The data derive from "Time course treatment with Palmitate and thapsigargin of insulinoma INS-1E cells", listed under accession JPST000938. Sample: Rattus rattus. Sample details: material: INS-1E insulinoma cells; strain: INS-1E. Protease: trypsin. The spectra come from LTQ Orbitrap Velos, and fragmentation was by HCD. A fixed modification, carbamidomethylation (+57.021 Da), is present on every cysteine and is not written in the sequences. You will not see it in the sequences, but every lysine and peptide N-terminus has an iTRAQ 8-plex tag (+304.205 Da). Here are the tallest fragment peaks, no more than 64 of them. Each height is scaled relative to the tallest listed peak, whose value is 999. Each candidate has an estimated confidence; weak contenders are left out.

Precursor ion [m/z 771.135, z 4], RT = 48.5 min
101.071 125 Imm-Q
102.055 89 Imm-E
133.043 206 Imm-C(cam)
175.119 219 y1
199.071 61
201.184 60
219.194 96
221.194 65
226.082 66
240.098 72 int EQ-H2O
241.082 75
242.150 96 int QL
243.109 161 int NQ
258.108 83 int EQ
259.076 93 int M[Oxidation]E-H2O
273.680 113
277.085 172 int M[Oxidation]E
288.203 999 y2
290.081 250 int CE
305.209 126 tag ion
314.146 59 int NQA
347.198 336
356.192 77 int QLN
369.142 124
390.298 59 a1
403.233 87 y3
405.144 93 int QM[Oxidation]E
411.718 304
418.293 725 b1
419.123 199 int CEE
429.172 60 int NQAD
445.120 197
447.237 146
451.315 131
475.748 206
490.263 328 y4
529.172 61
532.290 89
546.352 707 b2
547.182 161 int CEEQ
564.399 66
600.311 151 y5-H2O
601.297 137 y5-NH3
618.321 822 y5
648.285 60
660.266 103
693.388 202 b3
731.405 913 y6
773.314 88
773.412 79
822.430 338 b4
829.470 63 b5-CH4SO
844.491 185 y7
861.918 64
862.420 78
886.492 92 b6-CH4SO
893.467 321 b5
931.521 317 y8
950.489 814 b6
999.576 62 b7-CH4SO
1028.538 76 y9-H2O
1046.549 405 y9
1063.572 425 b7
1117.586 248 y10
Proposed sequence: LQM[Oxidation]EAGLCEEQLNQADSLLQSDIR [almost certain]
Chemical formula: C120[13C]7H213N36[15N]O47S2 | Monoisotopic mass: 3080.5061 Da | Bonds covered: 17 of 23 | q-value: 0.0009 | Precursor neutral mass: 3080.511 Da